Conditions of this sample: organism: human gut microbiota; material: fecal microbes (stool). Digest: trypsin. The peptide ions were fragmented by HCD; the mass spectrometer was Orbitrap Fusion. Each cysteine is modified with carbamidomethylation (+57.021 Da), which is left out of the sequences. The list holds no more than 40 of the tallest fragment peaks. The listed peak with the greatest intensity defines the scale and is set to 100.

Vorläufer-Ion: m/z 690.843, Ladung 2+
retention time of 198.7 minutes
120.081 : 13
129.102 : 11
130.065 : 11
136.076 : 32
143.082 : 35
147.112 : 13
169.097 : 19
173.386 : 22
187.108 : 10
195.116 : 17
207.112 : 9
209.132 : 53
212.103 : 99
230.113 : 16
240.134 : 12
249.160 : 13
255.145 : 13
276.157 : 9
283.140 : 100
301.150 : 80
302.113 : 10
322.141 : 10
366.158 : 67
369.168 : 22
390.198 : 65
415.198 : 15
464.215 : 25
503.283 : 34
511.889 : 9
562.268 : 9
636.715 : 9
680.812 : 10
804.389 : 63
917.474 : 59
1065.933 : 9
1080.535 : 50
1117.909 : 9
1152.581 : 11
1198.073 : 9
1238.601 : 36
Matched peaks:
b(3)-H2O 283.140
b(2)-H2O 212.103
b(3) 301.150
y(3) 390.198
y(6) 804.389
y(7) 917.474
y(8) 1080.535
y(10) 1238.601
b(1) 143.082
y(4) 503.283
imm(Y) 136.076
b(4) 464.215
b(2) 230.113
int. IDW 415.198
y(1) 147.112
y(1)-H2O 129.102
int. DW 302.113
int. SAY 322.141
y(2) 276.157
Match: (+43.01)-VSAYIDWINEK (highly likely, 90%)
Modifications: carbamylation on the N-terminus
Elemental formula: C63H93N15O20
Theoretical neutral mass: 1379.6721 Da
Share of listed intensity explained: 68%
Bonds covered: 9 of 10
Order not fixed by the main ion series: D6-W7